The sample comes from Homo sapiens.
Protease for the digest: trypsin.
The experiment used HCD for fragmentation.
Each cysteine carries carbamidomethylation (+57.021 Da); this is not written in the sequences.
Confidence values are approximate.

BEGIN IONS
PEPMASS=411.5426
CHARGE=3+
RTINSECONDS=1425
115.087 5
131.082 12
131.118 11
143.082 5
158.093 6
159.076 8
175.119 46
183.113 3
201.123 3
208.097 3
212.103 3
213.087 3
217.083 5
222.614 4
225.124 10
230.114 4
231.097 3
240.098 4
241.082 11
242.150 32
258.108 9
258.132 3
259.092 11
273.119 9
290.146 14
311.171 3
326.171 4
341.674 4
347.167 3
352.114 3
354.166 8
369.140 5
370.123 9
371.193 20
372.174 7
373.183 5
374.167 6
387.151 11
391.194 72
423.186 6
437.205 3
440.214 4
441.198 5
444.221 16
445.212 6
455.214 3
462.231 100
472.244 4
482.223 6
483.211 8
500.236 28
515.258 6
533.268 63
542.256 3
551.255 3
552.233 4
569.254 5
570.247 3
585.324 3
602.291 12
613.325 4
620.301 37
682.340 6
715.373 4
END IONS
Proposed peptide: LQEELSAATDR 99%
PTMs: none | Calculated monoisotopic mass: 1231.6044 Da | Bond coverage: 9 of 10 | Protein: RUN and FYVE domain-containing protein 1 (RUFY1, Q96T51) | Position in protein: 339-349 | Measured neutral mass: 1231.606 Da
Labelled peaks: y1 = 175.119 | y2 = 290.146 | y3 = 391.194 | y4 = 462.231 | y5 = 533.268 | y6 = 620.301 | b2 = 242.150 | b3 = 371.193 | b4 = 500.236 | b5 = 613.325 | y1-NH3 = 158.093 | y2-NH3 = 273.119 | y3-H2O = 373.183 | y3-NH3 = 374.167 | y4-H2O = 444.221 | y4-H2O²⁺ = 222.614 | y5-H2O = 515.258 | y5-H2O²⁺ = 258.132 | y6-H2O = 602.291 | y7-H2O = 715.373 | b2-NH3 = 225.124 | b3-NH3 = 354.166 | b4-H2O = 482.223 | b4-NH3 = 483.211 | b6-H2O = 682.340 | a4 = 472.244 | a5 = 585.324 | internal-AA-CO = 115.087 | internal-SA-CO = 131.082 | internal-AA = 143.082 | internal-SA = 159.076 | internal-LS-H2O = 183.113 | internal-LS = 201.123 | internal-SAA-H2O = 212.103 | internal-TD = 217.083 | internal-SAA = 230.114 | internal-EE-CO = 231.097 | internal-QE-H2O = 240.098 | internal-EE-H2O = 241.082 | internal-QE = 258.108 | internal-EE = 259.092 | internal-QEE-H2O = 369.140 | internal-QEE = 387.151